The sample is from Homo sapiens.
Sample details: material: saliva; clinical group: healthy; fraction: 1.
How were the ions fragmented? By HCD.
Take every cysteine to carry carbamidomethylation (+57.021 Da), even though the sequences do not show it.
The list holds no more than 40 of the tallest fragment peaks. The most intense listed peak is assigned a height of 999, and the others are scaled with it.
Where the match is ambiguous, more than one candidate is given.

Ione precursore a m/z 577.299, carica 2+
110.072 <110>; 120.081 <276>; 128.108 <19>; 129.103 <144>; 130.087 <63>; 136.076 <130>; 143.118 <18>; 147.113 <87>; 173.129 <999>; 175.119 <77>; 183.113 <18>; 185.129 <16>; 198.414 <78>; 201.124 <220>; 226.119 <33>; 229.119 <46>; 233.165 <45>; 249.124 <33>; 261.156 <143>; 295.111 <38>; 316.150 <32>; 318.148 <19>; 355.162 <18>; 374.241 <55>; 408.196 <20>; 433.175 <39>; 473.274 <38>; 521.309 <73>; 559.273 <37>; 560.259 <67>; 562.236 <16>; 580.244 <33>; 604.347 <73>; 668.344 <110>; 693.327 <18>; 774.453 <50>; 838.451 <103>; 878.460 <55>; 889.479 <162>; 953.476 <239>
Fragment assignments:
| m/z | ion |
|---|---|
| 147.113 | y(1) +K |
| 261.156 | y(2) +N |
| 374.241 | y(3) +I |
| 521.309 | y(4) +F |
| 668.344 | y(5) +M(+15.99) |
| 838.451 | y(7) +GI |
| 953.476 | y(8) +D |
| 201.124 | b(2) +SL |
| 316.150 | b(3) +D |
| 129.103 | y(1)-H2O |
| 130.087 | y(1)-NH3 |
| 604.347 | y(5)-CH4SO |
| 774.453 | y(7)-CH4SO |
| 889.479 | y(8)-CH4SO |
| 183.113 | b(2)-H2O |
| 355.162 | b(4)-H2O |
| 173.129 | a(2) |
| 229.119 | internal LD |
| 295.111 | internal M(+15.99)F |
| 318.148 | internal GIM(+15.99) |
| 408.196 | internal IM(+15.99)F |
| 433.175 | internal DGIM(+15.99) |
| 120.081 | immonium F |
Assignment: SLDGIM(+15.99)FINK
ID confidence: high, 99%
PTMs: oxidation on M6 | Organism: Homo sapiens | Precursor neutral mass: 1152.583 Da | Order taken from the database: S1-L2, G4-I5